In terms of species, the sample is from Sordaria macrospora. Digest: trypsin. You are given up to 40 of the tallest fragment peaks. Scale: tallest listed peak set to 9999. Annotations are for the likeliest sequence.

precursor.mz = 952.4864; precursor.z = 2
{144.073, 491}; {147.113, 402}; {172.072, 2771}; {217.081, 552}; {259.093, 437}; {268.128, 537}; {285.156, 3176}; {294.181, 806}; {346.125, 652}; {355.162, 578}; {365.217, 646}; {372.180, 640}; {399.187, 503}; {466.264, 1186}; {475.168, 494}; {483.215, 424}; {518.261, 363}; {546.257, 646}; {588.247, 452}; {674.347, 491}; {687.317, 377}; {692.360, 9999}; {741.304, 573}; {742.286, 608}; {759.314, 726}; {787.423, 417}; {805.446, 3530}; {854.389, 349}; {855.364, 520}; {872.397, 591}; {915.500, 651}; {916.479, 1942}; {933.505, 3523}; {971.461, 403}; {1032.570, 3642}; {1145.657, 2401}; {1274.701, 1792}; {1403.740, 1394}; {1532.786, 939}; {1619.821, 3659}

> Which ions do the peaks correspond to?
147.113 → y1
294.181 → y2
365.217 → y3
466.264 → y4
692.360 → y6
805.446 → y7
933.505 → y8
1032.570 → y9
1145.657 → y10
1274.701 → y11
1403.740 → y12
1532.786 → y13
1619.821 → y14
172.072 → b2
285.156 → b3
759.314 → b7
872.397 → b8
971.461 → b9
674.347 → y6-H2O
915.500 → y8-H2O
916.479 → y8-NH3
268.128 → b3-NH3
355.162 → b4-NH3
483.215 → b5-H2O
741.304 → b7-H2O
742.286 → b7-NH3
854.389 → b8-H2O
855.364 → b8-NH3
217.081 → int(SE)
259.093 → int(EE)
346.125 → int(SEE)
399.187 → int(PETA)
475.168 → int(SEEE)
546.257 → int(PETAF)

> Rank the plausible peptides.
NGISEEELVQLPETAFK 99%

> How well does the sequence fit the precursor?
The theoretical value, m/z 952.4860, yields a relative error of +0.4 ppm.

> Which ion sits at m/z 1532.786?
m/z 1532.786: y13, the last 13 residues (EEELVQLPETAFK), charge 1+.